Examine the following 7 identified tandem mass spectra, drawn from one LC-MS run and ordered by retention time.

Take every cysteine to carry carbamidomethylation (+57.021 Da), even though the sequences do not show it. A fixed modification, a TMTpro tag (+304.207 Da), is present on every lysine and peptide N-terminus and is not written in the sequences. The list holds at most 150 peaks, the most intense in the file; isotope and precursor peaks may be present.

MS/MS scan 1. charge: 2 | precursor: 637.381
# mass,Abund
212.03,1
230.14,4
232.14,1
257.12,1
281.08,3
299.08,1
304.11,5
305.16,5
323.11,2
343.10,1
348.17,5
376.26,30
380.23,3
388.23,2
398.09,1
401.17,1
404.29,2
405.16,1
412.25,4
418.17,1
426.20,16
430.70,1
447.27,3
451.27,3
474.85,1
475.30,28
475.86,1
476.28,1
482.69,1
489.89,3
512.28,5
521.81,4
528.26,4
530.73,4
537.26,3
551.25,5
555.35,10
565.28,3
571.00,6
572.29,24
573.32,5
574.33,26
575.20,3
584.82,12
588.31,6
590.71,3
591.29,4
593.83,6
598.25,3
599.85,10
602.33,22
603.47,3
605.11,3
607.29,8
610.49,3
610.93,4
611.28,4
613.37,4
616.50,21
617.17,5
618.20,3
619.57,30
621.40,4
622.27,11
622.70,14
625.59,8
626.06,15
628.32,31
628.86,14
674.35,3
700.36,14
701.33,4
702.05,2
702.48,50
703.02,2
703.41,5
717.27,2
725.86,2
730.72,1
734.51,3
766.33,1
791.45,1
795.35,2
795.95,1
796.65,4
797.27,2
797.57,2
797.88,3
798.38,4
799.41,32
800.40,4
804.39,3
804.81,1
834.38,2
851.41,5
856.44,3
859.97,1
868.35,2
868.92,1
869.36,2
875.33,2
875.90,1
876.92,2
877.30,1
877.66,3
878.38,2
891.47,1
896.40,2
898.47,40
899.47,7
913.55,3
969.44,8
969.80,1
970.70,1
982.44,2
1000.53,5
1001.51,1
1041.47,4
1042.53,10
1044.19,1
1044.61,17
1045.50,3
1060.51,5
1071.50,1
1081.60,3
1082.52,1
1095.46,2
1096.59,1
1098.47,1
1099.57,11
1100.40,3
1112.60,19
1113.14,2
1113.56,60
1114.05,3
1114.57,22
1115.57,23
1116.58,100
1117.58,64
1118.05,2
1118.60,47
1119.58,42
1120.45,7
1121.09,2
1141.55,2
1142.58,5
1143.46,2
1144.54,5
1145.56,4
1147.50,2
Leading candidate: AVVQPGGSVR
Chance of being right: 0.99
Other possibilities: nothing close
Mods: only the fixed ones
Monoisotopic mass: 1272.7475 Da
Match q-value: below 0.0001
Neutral mass: 1272.747 Da
Order not fixed by the main ion series: P5-G6
Peaks accounted for: 572.29 is y6 | 700.36 is y7 | 799.41 is y8 | 898.47 is y9 | 376.26 is b1 | 574.33 is b3 | 702.48 is b4 | 856.44 is b6 | 913.55 is b7 | 1000.53 is b8 | 1099.57 is b9 | 555.35 is y6-17 | 1081.60 is b9-18 | 348.17 is a1 | 447.27 is a2 | 674.35 is a4 | 475.30 is b2 or y5 | 628.32 is p-18^2+ | 573.32 is y6 isotope | 575.20 is b3 isotope | 701.33 is y7 isotope | 800.40 is y8 isotope | 899.47 is y9 isotope | 1001.51 is b8 isotope | 1082.52 is b9-18 isotope | 1100.40 is b9 isotope

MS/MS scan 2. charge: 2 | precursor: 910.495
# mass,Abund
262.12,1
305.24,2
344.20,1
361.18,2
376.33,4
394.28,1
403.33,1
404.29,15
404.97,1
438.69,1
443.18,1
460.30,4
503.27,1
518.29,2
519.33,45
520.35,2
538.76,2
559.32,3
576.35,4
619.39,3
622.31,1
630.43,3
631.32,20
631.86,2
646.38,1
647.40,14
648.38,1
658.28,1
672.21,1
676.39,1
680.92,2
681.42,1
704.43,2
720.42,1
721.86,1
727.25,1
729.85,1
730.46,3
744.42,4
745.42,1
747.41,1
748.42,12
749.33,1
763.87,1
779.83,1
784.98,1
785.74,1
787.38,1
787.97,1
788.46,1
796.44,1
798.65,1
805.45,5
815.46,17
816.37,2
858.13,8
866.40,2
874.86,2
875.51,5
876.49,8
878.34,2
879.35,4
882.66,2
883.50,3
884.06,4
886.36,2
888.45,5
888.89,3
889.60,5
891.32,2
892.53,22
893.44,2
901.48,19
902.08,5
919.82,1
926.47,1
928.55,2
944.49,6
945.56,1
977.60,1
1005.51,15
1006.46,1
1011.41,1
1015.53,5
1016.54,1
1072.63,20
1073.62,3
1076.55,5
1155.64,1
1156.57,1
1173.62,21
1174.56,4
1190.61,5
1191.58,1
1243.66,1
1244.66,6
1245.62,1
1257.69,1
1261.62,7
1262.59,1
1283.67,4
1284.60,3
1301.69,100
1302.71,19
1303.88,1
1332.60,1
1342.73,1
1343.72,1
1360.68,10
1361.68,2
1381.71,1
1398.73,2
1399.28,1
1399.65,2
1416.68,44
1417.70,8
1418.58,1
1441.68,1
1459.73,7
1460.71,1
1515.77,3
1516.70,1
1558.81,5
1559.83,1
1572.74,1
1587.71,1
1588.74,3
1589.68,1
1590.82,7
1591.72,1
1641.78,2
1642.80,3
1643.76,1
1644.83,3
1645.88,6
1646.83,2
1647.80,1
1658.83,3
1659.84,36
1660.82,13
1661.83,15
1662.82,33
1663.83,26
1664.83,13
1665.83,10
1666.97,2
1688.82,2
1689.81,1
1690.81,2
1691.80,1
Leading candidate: VDGATGAEANAVVVSR
Chance of being right: 0.99
Other possibilities: nothing close
Mods: only the fixed ones
Monoisotopic mass: 1818.9760 Da
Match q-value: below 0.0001
Neutral mass: 1818.975 Da
Order not fixed by the main ion series: none
Peaks accounted for: 361.18 is y3 | 460.30 is y4 | 559.32 is y5 | 630.43 is y6 | 744.42 is y7 | 815.46 is y8 | 944.49 is y9 | 1015.53 is y10 | 1072.63 is y11 | 1173.62 is y12 | 1301.69 is y14 | 1416.68 is y15 | 404.29 is b1 | 519.33 is b2 | 576.35 is b3 | 647.40 is b4 | 748.42 is b5 | 805.45 is b6 | 876.49 is b7 | 1005.51 is b8 | 1076.55 is b9 | 1190.61 is b10 | 1261.62 is b11 | 1360.68 is b12 | 1459.73 is b13 | 1558.81 is b14 | 1645.88 is b15 | 1283.67 is y14-18 | 1398.73 is y15-18 | 730.46 is b5-18 | 376.33 is a1 | 619.39 is a4 | 901.48 is p-18^2+ | 520.35 is b2 isotope | 648.38 is b4 isotope | 745.42 is y7 isotope | 749.33 is b5 isotope | 816.37 is y8 isotope | 945.56 is y9 isotope | 1006.46 is b8 isotope | 1016.54 is y10 isotope | 1073.62 is y11 isotope | 1174.56 is y12 isotope | 1191.58 is b10 isotope | 1262.59 is b11 isotope | 1302.71 is y14 isotope | 1361.68 is b12 isotope | 1417.70 is y15 isotope | 1460.71 is b13 isotope | 1559.83 is b14 isotope | 1646.83 is b15 isotope

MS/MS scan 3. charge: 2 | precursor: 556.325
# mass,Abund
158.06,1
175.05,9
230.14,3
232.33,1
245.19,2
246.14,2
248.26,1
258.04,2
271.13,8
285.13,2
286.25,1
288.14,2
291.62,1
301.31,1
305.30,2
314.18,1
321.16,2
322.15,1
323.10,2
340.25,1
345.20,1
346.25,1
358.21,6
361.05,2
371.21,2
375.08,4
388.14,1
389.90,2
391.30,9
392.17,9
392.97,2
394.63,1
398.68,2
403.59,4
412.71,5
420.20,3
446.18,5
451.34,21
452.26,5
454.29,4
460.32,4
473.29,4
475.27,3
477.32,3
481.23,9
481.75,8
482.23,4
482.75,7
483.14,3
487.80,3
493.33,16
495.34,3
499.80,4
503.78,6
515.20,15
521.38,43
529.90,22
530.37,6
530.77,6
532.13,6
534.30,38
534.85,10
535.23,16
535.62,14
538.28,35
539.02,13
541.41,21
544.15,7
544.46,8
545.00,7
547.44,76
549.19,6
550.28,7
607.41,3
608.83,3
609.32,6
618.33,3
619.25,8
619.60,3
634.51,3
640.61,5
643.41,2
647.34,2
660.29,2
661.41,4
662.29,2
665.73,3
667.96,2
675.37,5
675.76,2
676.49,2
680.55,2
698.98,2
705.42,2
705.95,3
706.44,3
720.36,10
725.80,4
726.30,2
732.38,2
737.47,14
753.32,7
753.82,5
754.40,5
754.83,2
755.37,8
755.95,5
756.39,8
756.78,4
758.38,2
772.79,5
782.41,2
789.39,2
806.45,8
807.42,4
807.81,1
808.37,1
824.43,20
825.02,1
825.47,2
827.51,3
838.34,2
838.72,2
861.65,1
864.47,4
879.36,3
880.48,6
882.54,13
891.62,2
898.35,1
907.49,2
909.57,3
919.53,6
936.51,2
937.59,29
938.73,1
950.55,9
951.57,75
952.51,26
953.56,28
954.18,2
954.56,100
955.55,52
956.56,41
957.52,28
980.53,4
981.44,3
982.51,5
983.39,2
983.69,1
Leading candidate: STPFSLR
Chance of being right: 0.90
Other possibilities: nothing close
Mods: only the fixed ones
Monoisotopic mass: 1110.6358 Da
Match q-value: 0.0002
Neutral mass: 1110.635 Da
Order not fixed by the main ion series: P3-F4
Peaks accounted for: 175.05 is y1 | 288.14 is y2 | 720.36 is y6 | 493.33 is b2 | 737.47 is b4 | 824.43 is b5 | 937.59 is b6 | 358.21 is y3-17 | 475.27 is b2-18 | 806.45 is b5-18 | 919.53 is b6-18 | 547.44 is p-18^2+ | 807.42 is b5-18 isotope | 938.73 is b6 isotope

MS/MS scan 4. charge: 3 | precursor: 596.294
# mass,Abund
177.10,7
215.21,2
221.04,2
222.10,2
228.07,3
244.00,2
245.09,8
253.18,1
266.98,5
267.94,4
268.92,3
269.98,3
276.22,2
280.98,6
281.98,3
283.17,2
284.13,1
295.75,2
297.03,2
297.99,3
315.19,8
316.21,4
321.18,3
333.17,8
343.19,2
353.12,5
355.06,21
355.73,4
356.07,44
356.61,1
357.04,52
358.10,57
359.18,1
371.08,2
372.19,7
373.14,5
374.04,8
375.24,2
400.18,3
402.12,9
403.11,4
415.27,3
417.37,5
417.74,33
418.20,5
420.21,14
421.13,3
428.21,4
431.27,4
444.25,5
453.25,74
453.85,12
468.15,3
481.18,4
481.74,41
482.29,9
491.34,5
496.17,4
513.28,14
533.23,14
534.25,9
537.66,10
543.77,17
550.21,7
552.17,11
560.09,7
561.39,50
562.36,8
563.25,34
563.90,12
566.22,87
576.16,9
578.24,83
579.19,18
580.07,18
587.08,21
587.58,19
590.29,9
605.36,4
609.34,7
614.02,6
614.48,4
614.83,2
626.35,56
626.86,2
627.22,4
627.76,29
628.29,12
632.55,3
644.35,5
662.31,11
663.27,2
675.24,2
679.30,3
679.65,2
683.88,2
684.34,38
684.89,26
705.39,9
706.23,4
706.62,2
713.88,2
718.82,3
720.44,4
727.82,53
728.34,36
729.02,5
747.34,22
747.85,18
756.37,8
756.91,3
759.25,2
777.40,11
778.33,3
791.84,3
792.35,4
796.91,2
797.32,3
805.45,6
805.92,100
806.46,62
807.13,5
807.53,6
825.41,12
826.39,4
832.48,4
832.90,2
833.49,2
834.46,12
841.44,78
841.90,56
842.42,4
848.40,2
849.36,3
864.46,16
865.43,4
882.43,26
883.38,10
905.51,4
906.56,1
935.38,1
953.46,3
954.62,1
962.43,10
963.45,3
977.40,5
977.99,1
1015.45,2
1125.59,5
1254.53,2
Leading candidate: DAVDEAGYELSGVAS
Chance of being right: 0.90
Other possibilities: nothing close
Mods: only the fixed ones
Monoisotopic mass: 1785.8593 Da
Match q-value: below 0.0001
Neutral mass: 1785.860 Da
Order not fixed by the main ion series: D1-A2
Peaks accounted for: 177.10 is y2 | 333.17 is y4 | 533.23 is y6 | 662.31 is y7 | 825.41 is y8 | 882.43 is y9 | 953.46 is y10 | 491.34 is b2 | 590.29 is b3 | 705.39 is b4 | 834.46 is b5 | 905.51 is b6 | 962.43 is b7 | 481.74 is b7^2+ | 1125.59 is b8 | 563.25 is b8^2+ | 1254.53 is b9 | 627.76 is b9^2+ | 684.34 is b10^2+ | 727.82 is b11^2+ | 756.37 is b12^2+ | 805.92 is b13^2+ | 841.44 is b14^2+ | 315.19 is y4-18 | 402.12 is y5-18 | 747.34 is b12-18^2+ | 420.21 is y5 or b1 | 403.11 is y5-18 isotope | 663.27 is y7 isotope | 706.23 is b4 isotope | 826.39 is y8 isotope | 883.38 is y9 isotope | 906.56 is b6 isotope | 954.62 is y10 isotope | 963.45 is b7 isotope

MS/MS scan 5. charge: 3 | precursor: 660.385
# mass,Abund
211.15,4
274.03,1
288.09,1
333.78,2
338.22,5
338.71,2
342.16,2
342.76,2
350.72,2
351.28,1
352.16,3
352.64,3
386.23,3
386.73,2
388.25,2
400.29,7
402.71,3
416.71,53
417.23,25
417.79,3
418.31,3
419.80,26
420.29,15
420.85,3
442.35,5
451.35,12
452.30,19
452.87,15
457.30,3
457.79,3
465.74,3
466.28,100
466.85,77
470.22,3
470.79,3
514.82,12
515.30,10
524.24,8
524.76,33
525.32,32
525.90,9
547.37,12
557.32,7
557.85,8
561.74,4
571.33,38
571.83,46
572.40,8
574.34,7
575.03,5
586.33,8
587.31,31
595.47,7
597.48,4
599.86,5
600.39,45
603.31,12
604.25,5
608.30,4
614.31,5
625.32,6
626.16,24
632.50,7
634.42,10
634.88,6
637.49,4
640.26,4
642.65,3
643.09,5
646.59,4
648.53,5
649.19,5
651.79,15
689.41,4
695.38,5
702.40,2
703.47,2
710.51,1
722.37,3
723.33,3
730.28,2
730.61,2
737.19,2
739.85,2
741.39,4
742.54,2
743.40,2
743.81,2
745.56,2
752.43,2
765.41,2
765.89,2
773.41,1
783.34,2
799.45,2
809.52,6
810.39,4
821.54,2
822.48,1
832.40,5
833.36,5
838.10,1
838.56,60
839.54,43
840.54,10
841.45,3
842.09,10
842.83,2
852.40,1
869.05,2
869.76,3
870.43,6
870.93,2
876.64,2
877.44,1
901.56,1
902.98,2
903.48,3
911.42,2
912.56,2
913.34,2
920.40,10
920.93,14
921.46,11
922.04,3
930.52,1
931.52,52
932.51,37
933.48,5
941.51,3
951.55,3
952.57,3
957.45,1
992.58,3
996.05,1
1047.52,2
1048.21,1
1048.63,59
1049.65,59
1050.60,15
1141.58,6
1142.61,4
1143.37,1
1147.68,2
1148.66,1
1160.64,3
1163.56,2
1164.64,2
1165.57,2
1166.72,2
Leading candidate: HGGFEVPLPGSPVLIR
Chance of being right: 0.99
Other possibilities: nothing close
Mods: only the fixed ones
Monoisotopic mass: 1978.1325 Da
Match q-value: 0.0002
Neutral mass: 1978.133 Da
Order not fixed by the main ion series: G2-E5, P9-S11, P12-R16
Peaks accounted for: 597.48 is y5 | 838.56 is y8 | 419.80 is y8^2+ | 951.55 is y9 | 1048.63 is y10 | 524.76 is y10^2+ | 442.35 is b1 | 832.40 is b5 | 416.71 is b5^2+ | 931.52 is b6 | 466.28 is b6^2+ | 514.82 is b7^2+ | 1141.58 is b8 | 571.33 is b8^2+ | 932.51 is b6 isotope | 1142.61 is b8 isotope

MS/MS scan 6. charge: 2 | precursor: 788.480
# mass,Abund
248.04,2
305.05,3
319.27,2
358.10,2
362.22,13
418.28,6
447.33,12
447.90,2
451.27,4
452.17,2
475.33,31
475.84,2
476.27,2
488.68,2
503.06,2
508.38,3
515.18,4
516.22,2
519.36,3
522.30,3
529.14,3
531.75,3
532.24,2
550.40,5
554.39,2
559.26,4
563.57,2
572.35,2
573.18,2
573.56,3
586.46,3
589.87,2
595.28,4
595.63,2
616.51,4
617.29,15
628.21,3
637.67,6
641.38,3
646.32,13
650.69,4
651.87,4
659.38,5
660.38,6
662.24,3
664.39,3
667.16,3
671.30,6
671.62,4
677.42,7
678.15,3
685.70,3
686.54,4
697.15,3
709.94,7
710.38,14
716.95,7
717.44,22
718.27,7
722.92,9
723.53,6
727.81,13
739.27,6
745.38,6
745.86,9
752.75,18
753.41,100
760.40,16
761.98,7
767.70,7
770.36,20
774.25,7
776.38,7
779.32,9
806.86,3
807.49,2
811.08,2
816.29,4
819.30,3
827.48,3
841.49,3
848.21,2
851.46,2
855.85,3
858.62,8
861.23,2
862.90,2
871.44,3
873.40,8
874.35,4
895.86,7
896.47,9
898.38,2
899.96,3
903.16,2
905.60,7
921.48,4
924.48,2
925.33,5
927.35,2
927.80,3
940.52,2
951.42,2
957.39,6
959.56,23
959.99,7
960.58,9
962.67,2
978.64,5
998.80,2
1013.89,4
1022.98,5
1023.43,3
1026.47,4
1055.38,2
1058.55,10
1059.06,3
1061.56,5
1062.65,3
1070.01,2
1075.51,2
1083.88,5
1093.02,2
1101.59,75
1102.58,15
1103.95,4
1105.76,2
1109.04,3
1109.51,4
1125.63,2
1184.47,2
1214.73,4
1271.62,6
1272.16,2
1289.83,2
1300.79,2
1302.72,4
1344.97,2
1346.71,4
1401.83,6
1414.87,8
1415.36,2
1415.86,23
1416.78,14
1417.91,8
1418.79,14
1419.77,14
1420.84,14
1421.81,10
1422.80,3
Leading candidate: GIPVLGGQYLVR
Chance of being right: 0.99
Other possibilities: nothing close
Mods: only the fixed ones
Monoisotopic mass: 1574.9469 Da
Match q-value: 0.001
Neutral mass: 1574.945 Da
Order not fixed by the main ion series: L5-G6, G7-Q8, Y9-L10
Peaks accounted for: 550.40 is y4 | 905.60 is y8 | 1101.59 is y10 | 1214.73 is y11 | 362.22 is b1 | 475.33 is b2 | 572.35 is b3 | 671.30 is b4 | 841.49 is b6 | 1026.47 is b8 | 1302.72 is b10 | 1401.83 is b11 | 660.38 is y5-18 | 717.44 is y6-18 | 554.39 is b3-18 | 447.33 is a2 | 779.32 is p-18^2+ | 718.27 is y6-18 isotope | 1102.58 is y10 isotope

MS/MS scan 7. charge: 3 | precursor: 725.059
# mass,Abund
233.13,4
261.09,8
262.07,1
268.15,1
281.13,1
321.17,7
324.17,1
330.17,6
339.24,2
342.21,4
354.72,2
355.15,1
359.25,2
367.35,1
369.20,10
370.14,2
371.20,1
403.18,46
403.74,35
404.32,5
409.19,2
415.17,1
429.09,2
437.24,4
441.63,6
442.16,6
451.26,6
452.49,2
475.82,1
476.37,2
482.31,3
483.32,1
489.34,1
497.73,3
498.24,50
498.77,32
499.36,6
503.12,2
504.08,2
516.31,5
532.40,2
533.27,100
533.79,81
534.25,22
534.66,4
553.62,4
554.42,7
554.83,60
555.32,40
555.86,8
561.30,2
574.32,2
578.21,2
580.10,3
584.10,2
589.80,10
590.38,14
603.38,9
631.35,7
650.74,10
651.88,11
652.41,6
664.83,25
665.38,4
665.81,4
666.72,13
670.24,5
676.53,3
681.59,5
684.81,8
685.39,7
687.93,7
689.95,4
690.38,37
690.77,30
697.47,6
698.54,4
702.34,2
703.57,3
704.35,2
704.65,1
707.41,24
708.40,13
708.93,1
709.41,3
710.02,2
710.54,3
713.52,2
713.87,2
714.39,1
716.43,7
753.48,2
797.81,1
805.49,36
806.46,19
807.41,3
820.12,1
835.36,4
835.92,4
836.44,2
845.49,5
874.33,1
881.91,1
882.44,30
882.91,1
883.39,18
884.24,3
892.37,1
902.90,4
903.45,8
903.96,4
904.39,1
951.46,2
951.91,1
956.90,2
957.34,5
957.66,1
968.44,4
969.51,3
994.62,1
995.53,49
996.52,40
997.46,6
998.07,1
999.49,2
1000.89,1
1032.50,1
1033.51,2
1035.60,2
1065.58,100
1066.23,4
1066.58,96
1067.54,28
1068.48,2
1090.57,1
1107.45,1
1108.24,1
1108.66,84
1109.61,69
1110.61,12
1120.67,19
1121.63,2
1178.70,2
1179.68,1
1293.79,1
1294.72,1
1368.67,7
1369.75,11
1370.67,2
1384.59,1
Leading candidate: FWDELLPYPPELPPR
Chance of being right: 0.99
Other possibilities: nothing close
Mods: only the fixed ones
Monoisotopic mass: 2172.1580 Da
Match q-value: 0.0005
Neutral mass: 2172.155 Da
Order not fixed by the main ion series: F1-E4, P10-E11, P13-R15
Peaks accounted for: 369.20 is y3 | 482.31 is y4 | 708.40 is y6 | 805.49 is y7 | 403.18 is y7^2+ | 968.44 is y8 | 1065.58 is y9 | 533.27 is y9^2+ | 1178.70 is y10 | 589.80 is y10^2+ | 882.44 is b4 | 995.53 is b5 | 498.24 is b5^2+ | 1108.66 is b6 | 554.83 is b6^2+ | 603.38 is b7^2+ | 1368.67 is b8 | 684.81 is b8^2+ | 690.38 is y6-18 | 370.14 is y3 isotope | 483.32 is y4 isotope | 806.46 is y7 isotope | 969.51 is y8 isotope | 1109.61 is b6 isotope | 1179.68 is y10 isotope

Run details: The sample under study is from Streptomyces formicae. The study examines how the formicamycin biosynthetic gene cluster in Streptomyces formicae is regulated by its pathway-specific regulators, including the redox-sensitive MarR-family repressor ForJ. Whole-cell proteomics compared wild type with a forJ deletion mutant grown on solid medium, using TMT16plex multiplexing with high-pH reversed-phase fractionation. Proteolytic enzyme: trypsin. Fragmentation: CID; instrument: Orbitrap Eclipse. MS2 resolution: low (0.5 m/z tolerance).